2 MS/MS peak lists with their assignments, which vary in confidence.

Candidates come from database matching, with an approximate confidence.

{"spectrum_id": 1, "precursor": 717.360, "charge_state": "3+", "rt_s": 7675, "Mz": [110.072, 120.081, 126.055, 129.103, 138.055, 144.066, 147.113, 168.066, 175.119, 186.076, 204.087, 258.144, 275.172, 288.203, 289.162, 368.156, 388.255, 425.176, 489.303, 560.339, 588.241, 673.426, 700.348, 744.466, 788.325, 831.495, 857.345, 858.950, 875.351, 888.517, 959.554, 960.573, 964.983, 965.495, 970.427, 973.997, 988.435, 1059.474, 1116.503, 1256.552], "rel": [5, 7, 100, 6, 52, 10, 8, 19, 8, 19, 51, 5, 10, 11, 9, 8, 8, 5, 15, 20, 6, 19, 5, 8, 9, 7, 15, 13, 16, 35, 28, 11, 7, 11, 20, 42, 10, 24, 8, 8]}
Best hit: TEHGYEASIAGSAIATLQK with O-linked sugar of composition HexNAc1 (+203.079 Da); the site is not settled
Assignment confidence: 0.90
Precursor neutral mass: 2149.058 Da
Peak labels:
138.055  HexNAc fragment oxonium
204.087  HexNAc oxonium
973.997  Y0 2+
888.517  y(9)
959.554  y(10)
1059.474  b(10)
560.339  y(5)
970.427  b(9)-H2O
673.426  y(6)
168.066  HexNAc-2H2O oxonium
186.076  HexNAc-H2O oxonium
875.351  b(8)
857.345  b(8)-H2O
489.303  y(4)
858.950  y(17) 2+
144.066  HexNAc fragment oxonium
275.172  y(2)
988.435  b(9)
788.325  b(7)
147.113  y(1)
744.466  y(7)
368.156  b(3)
388.255  y(3)
1116.503  b(11)
1256.552  b(13)-H2O
831.495  y(8)
129.103  y(1)-H2O
588.241  b(5)
110.072  Imm-H
258.144  y(2)-NH3
425.176  b(4)

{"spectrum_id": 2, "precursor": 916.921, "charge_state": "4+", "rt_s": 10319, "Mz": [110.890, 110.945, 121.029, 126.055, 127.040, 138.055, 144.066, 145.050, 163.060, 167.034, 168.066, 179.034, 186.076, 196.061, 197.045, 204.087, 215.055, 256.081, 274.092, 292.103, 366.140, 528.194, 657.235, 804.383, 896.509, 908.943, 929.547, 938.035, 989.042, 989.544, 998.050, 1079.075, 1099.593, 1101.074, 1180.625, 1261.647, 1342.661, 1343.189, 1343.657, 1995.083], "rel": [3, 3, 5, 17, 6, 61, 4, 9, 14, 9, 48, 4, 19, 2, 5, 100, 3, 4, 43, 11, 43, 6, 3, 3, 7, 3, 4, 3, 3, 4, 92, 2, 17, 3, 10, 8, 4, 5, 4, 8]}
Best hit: none found
Precursor neutral mass: 3663.655 Da

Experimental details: The sample derives from Homo sapiens. Recorded for this sample: run type: pooled QC; method: Q Exactive HF-X, label-free data-dependent acquisition, unfractionated. Digestion: trypsin. Fragmentation was done with HCD.